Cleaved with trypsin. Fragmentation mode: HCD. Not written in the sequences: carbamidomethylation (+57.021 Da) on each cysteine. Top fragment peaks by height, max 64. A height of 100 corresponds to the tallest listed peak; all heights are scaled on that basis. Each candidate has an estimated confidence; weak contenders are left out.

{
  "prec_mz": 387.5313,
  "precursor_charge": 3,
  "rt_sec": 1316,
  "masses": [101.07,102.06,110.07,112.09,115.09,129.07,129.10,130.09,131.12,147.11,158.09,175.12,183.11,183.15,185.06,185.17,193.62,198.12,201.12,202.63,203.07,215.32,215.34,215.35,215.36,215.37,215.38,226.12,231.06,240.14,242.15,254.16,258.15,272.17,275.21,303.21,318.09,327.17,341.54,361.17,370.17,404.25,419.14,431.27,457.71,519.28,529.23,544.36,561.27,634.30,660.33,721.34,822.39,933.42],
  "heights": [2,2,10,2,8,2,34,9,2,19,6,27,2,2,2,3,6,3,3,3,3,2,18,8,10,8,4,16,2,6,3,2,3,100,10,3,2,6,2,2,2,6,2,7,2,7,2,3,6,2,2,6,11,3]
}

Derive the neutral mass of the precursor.
The value is 1159.572 Da, the product of (m/z − 1.00728) and 3.

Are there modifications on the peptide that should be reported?
Nope.

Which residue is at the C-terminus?
K = lysine.

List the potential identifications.
1) LPQTSDDEKK: 99%

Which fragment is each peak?
147.11 y(1); 275.21 y(2); 404.25 y(3); 202.63 y(3)++; 519.28 y(4); 634.30 y(5); 721.34 y(6); 361.17 y(6)++; 822.39 y(7); 129.10 y(1)-H2O; 130.09 y(1)-NH3; 193.62 y(3)-H2O++; 933.42 y(8)-NH3; 183.15 a(2); 318.09 internal SDD; 327.17 internal PQT; 419.14 internal TSDD; 529.23 internal PQTSD; 101.07 immonium Q; 102.06 immonium E

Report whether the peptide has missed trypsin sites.
The chain stayed uncut after K9, which makes 1.